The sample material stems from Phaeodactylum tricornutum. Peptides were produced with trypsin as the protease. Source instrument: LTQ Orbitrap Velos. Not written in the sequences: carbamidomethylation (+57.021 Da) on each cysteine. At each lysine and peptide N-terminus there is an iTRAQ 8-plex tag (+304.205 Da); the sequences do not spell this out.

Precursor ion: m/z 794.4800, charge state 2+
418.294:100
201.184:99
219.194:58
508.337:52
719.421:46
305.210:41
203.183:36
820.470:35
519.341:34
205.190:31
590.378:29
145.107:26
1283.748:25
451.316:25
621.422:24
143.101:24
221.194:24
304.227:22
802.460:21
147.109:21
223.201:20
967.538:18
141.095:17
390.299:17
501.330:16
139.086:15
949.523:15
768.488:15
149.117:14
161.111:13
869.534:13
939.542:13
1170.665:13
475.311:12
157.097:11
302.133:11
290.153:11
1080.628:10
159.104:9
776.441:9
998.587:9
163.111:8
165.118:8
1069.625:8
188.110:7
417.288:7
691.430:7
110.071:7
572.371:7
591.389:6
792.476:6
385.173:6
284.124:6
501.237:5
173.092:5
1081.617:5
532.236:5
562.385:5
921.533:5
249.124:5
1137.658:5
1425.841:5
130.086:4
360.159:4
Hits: {"LTAETFLGK": "confident"}
Modified residues: only the fixed ones
Elemental formula: C59[13C]14H122N16[15N]2O20
Precursor error: -2.4 ppm
Matched intensity: 51%
Stretches of unproven order: none
Marked peaks: 451.316 y1, 508.337 y2, 621.422 y3, 768.488 y4, 869.534 y5, 998.587 y6, 1069.625 y7, 1170.665 y8, 418.294 b1, 519.341 b2, 590.378 b3, 719.421 b4, 820.470 b5, 967.538 b6, 1080.628 b7, 1137.658 b8, 501.330 b2-H2O, 572.371 b3-H2O, 802.460 b5-H2O, 949.523 b6-H2O, 390.299 a1, 562.385 a3, 691.430 a4, 792.476 a5, 939.542 a6, 173.092 internal-TA, 249.124 internal-TF, 284.124 internal-TAE-H2O, 302.133 internal-TAE, 305.210 cleaved tag